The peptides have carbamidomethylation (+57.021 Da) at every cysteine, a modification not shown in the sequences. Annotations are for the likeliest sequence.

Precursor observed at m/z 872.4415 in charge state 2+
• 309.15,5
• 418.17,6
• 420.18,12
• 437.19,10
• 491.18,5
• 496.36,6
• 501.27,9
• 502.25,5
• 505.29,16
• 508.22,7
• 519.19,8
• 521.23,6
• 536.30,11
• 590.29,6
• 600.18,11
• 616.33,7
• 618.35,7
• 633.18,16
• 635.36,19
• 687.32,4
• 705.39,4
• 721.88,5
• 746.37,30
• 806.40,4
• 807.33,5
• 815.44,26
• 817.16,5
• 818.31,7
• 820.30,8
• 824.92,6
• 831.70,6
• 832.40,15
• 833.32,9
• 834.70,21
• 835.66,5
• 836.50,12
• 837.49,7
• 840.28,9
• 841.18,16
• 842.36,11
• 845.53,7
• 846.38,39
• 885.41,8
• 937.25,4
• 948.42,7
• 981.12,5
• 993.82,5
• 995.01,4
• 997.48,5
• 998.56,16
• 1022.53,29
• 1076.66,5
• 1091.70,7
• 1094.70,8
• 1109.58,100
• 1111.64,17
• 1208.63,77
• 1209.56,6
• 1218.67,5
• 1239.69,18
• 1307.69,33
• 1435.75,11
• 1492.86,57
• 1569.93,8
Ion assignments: y4 418.17 | y5 505.29 | y6 633.18 | y7 746.37 | y9 1022.53 | y10 1109.58 | y11 1208.63 | y12 1307.69 | y13 1435.75 | y14 1492.86 | y15++ 815.44 | b3 309.15 | b4 437.19 | b5 536.30 | b6 635.36 | b8 885.41 | b9 998.56 | b10 1111.64 | b11 1239.69 | b15 1569.93 | y6-NH3 616.33 | y10-H2O 1091.70 | y15-H2O++ 806.40 | b4-NH3 420.18 | b5-NH3 519.19 | b6-NH3 618.35 | b7-NH3 705.39 | b10-NH3 1094.70 | a5 508.22 | y11 isotope 1209.56
Peptide candidates: {"NHGQVVSYLLQSGADR": "99%"}
Precursor mass error: -0.9 ppm | Matched intensity: 67% | Observed mass: 1742.868 Da | Stretches of unproven order: G13-D15

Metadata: Organisms in this study: Mus musculus and Rattus norvegicus. Recorded for this sample: material: brain membrane fraction; treatment: affinity purification with anti-TAFA2; method: Orbitrap Elite, CID top10. For digestion, trypsin was used. The method of fragmentation was CID. Fragments were measured at unit resolution, so match them within 0.5 m/z.